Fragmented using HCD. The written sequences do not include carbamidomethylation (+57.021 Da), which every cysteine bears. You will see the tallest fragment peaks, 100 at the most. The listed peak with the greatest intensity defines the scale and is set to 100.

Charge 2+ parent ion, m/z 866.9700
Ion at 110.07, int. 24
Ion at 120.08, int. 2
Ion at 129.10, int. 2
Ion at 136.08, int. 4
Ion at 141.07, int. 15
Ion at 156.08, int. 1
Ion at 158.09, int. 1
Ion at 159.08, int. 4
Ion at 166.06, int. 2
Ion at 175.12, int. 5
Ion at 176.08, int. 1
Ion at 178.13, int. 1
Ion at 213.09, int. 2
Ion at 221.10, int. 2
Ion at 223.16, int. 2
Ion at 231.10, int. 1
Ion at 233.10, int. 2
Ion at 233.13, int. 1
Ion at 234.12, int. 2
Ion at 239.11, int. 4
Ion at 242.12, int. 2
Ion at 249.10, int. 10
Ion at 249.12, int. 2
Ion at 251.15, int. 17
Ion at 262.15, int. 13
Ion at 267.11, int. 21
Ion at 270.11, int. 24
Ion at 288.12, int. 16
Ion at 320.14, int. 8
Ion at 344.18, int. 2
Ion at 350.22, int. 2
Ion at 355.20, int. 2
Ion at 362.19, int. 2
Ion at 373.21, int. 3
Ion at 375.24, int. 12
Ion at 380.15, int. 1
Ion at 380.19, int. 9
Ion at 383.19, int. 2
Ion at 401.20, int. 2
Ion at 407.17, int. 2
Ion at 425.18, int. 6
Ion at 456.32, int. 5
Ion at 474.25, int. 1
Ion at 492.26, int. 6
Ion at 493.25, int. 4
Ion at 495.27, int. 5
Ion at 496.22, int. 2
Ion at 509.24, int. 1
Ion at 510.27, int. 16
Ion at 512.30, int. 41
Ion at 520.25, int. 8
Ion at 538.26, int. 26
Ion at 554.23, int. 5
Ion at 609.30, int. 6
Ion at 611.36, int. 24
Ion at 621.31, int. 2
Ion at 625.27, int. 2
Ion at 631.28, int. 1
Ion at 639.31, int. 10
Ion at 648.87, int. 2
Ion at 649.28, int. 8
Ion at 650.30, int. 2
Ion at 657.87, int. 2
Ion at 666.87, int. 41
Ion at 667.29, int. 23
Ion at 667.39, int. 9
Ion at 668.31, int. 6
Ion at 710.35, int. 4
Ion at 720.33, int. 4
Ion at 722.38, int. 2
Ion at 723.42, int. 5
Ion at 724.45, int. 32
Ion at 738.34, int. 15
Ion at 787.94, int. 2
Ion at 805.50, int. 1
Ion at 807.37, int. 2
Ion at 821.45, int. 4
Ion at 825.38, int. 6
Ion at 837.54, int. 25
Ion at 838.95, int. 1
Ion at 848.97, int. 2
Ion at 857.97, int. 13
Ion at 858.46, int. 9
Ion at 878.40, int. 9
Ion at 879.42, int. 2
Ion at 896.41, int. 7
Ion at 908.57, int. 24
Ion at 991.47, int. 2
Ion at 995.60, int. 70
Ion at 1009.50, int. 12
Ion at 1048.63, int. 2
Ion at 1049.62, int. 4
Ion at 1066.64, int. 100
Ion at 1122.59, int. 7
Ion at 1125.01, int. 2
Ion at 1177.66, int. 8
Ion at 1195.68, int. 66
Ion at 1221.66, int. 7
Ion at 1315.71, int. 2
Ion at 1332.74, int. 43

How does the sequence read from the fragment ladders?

The precursor ion (m/z 866.9700, charge 2+) has a neutral mass of 1731.925 Da.

The y ions, taken from the C-terminus, build up from water plus a proton (19.018):
y1 175.12: +156.10 = R
y2 262.15: +87.03 = S
y3 375.24: +113.09 = L/I
y4 512.30: +137.06 = H
y5 611.36: +99.06 = V
y6 724.45: +113.09 = L/I
y7 837.54: +113.09 = L/I
y8 908.57: +71.03 = A
y9 995.60: +87.03 = S
y10 1066.64: +71.04 = A
y11 1195.68: +129.04 = E
y12 1332.74: +137.06 = H
Difference between MH+ and the last y ion: 400.19 = a stretch that the mass alone does not identify

Beginning at a proton (1.007), read the b ions from the N-terminus:
b2 159.08: +158.07 = tentatively A + S, or G + T, order unknown
b3 288.12: +129.04 = E
b4 401.20: +113.08 = L/I
b5 538.26: +137.06 = H
b7 738.34: +200.08 = tentatively A + E, order unknown
b8 825.38: +87.04 = S
b9 896.41: +71.03 = A
b10 1009.50: +113.09 = L/I
b11 1122.59: +113.09 = L/I

Reading, N- to C-terminus: <158.07>ELHEASALLVHLSR (unresolved stretches are given as masses). L = Leu or Ile.

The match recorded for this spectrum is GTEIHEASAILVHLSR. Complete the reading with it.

GT accounts for the 158.07 gap (calc. 158.069).
The peptide's calculated mass is 1731.927 Da.

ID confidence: firm
Fragment assignments: 175.12: y1 | 262.15: y2 | 375.24: y3 | 512.30: y4 | 611.36: y5 | 724.45: y6 | 837.54: y7 | 908.57: y8 | 995.60: y9 | 1066.64: y10 | 1195.68: y11 | 1332.74: y12 | 666.87: y12^2+ | 723.42: y13^2+ | 787.94: y14^2+ | 159.08: b2 | 288.12: b3 | 401.20: b4 | 538.26: b5 | 738.34: b7 | 825.38: b8 | 896.41: b9 | 1009.50: b10 | 1122.59: b11 | 158.09: y1-NH3 | 495.27: y4-NH3 | 1048.63: y10-H2O | 1177.66: y11-H2O | 1315.71: y12-NH3 | 657.87: y12-H2O^2+ | 141.07: b2-H2O | 270.11: b3-H2O | 383.19: b4-H2O | 520.25: b5-H2O | 720.33: b7-H2O | 807.37: b8-H2O | 878.40: b9-H2O | 373.21: a4 | 510.27: a5 | 710.35: a7 | 857.97: p-H2O^2+ | 858.46: p-NH3^2+ | 213.09: int(TE-H2O) | 223.16: int(IH-CO) | 231.10: int(TE) | 239.11: int(HE-CO) | 249.10: int(HE-H2O) | 251.15: int(IH) | 267.11: int(HE) | 344.18: int(TEI) | 350.22: int(LVH) | 362.19: int(EIH-H2O) | 380.19: int(EIH) | 425.18: int(HEAS) | 509.24: int(EIHE) | 110.07: H immonium